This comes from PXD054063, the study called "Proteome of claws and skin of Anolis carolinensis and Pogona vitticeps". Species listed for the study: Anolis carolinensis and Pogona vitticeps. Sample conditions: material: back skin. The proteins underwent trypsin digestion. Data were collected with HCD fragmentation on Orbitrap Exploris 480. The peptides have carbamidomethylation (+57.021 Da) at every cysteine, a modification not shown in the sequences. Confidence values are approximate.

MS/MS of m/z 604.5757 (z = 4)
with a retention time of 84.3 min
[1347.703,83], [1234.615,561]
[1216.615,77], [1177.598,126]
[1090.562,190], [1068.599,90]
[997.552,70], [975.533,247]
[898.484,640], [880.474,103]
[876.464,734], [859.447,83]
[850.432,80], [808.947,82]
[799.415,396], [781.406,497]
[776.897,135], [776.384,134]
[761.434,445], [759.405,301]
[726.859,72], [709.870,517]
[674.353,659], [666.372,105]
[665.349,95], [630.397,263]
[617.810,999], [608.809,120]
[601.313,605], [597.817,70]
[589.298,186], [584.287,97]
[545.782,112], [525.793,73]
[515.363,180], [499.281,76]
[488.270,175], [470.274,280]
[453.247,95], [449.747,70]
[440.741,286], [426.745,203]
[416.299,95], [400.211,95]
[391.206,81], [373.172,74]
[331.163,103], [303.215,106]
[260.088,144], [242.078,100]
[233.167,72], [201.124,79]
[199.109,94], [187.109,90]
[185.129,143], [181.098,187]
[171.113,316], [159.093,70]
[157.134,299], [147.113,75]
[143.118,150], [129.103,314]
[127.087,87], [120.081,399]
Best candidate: KQNVMPTVVALGSDVDMDVLRK
Confidence: very high, 99%
Modifications: none
Theoretical neutral mass: 2414.2662 Da
Precursor error: +3.1 ppm
Share of listed intensity explained: 90%
Bond coverage: 17 of 21
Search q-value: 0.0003
Species: Pogona vitticeps
Peak identities: 120.081 b2-H2O++, 129.103 y1-H2O, 143.118 int. VA-CO, 147.113 y1, 157.134 int. AL-CO, 171.113 int. VA, 181.098 int. PT-H2O, 185.129 int. AL, 199.109 int. PT, 201.124 int. TV, 242.078 int. GSD-H2O, 260.088 int. GSD, 303.215 y2, 373.172 int. LGSD, 391.206 b7-H2O++, 400.211 b7++, 416.299 y3, 440.741 b8-H2O++, 449.747 b8++, 453.247 b4-NH3, 470.274 b4, 488.270 y8++, 499.281 b9++, 515.363 y4, 525.793 b10-H2O++, 545.782 y9++, 584.287 b5-NH3, 589.298 y10++, 601.313 b5, 608.809 y11-H2O++, 617.810 y11++, 630.397 y5, 665.349 y12-H2O++, 674.353 y12++, 709.870 y13++, 759.405 y14++, 761.434 y6, 781.406 b7-H2O, 799.415 b7, 808.947 y15++, 876.464 y7, 880.474 b8-H2O, 898.484 b8, 975.533 y8, 997.552 b9, 1068.599 b10, 1090.562 y9, 1177.598 y10, 1216.615 y11-H2O, 1234.615 y11, 1347.703 y12